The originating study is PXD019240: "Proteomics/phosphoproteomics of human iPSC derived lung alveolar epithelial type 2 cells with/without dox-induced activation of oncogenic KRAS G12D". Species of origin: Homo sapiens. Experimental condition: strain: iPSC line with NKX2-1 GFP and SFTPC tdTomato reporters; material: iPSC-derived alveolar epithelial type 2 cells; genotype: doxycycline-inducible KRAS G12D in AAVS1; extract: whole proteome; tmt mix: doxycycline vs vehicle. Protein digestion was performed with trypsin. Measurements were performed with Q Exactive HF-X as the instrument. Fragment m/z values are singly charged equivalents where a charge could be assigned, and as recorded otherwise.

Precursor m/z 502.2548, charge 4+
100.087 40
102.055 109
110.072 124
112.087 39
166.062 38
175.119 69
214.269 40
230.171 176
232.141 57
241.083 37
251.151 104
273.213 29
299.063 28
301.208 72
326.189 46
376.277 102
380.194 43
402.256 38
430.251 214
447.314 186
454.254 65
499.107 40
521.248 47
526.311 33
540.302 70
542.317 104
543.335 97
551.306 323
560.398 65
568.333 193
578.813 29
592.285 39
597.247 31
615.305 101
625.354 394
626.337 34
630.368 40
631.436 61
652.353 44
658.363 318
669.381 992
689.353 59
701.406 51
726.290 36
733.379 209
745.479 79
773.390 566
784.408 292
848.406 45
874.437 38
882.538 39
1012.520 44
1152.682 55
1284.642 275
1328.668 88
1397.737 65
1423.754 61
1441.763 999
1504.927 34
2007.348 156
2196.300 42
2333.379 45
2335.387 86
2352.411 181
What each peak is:
376.277: y1 +K[+229.1629]
447.314: y2 +A
560.398: y3 +L
631.436: y4 +A
745.479: y5 +N
882.538: y6 +H
251.151: b2 +IH
380.194: b3 +E
597.247: b5 +GC[+57.0215]
726.290: b6 +E
102.055: immonium E
110.072: immonium H
230.171: tag ion
Interpretation: IHEGC[+57.0215]EEPATHNALAK[+229.1629] - 90%
Elemental formula: C82[13C]4H137N24[15N]O28S | Calculated mass: 2004.9890 Da | Protein match: Clathrin heavy chain 1 (CLTC, Q00610) | Order not shown by the fragments: I1-H2, G4-C5, E7-T10